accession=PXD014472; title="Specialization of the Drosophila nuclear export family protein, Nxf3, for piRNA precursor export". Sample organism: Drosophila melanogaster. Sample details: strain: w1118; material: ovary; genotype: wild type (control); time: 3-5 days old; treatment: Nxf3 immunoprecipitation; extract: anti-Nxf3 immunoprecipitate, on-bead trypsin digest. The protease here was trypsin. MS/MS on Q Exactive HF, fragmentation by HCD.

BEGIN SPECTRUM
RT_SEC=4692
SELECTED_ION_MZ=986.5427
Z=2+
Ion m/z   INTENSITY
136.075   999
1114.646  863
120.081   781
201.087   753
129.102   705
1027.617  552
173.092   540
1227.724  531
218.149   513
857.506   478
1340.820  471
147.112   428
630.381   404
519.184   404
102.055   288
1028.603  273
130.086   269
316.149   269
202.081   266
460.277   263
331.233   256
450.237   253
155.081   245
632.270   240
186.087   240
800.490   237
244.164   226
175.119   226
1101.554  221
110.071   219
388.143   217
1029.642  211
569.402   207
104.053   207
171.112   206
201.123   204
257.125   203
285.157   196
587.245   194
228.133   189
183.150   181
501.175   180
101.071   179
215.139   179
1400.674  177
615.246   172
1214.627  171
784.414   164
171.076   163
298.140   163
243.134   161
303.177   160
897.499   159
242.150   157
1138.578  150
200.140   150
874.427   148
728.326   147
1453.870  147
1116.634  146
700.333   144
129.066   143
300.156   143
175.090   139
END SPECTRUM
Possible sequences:
#1 MANSDILLSGLGGLGLEIAK (confidence 99%)
Modifications: none
Calculated mass: 1971.0711 Da
Error: -0.1 ppm
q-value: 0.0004
Protein's organism: Drosophila melanogaster
Residues the ladder does not order: M1-D5, G10-L11, G13-L14, G15-L16
Fragment matches: 102.055 E immonium, 104.053 M immonium, 129.102 y1-H2O+, 130.086 y1-NH3+, 147.112 y1+, 175.090 a2+, 200.140 y2-H2O+, 201.123 y2-NH3+, 218.149 y2+, 228.133 internal GLG, 285.157 internal GLGG, 298.140 internal SDI-H2O, 300.156 internal GLE, 316.149 internal SDI, 331.233 y3+, 388.143 internal ANSD, 460.277 y4+, 501.175 b5-H2O+, 519.184 b5+, 615.246 b6-NH3+, 630.381 y6+, 632.270 b6+, 728.326 b7-NH3+, 800.490 y8+, 857.506 y9+, 1027.617 y11+, 1114.646 y12+, 1227.724 y13+, 1340.820 y14+